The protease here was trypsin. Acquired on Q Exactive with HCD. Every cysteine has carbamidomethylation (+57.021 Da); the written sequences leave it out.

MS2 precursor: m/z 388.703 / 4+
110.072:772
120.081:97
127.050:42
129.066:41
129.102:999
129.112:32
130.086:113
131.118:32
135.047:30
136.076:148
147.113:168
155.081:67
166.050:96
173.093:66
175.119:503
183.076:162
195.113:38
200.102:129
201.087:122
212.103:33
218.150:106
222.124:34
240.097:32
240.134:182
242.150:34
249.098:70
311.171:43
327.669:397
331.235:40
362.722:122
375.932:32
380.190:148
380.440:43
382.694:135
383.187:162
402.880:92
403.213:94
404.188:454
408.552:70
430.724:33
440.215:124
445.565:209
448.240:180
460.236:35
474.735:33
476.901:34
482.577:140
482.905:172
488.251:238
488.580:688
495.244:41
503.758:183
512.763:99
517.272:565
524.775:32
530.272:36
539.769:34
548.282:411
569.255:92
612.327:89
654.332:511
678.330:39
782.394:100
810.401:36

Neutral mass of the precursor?
In daltons, 1550.783, from (m/z − 1.00728) × 4.

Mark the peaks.
175.119 = y1 +R | 404.188 = y3 +ND | 517.272 = y4 +L | 654.332 = y5 +H | 327.669 = y5^2 | 782.394 = y6 +Q | 448.240 = y7^2 +L | 512.763 = y8^2 +E | 548.282 = y9^2 +A | 612.327 = y10^2 +K | 408.552 = y10^3 | 200.102 = b2 +AQ | 382.694 = y6-18^2 | 383.187 = y6-17^2 | 503.758 = y8-18^2 | 539.769 = y9-17^2 | 183.076 = b2-17 | 440.215 = b4-17 | 173.093 = AE-28 internal | 201.087 = AE internal | 242.150 = LQ internal | 110.072 = imm. H | 129.112 = imm. R

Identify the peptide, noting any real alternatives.
AQEKAELQHLNDR
Match confidence: confident, 99%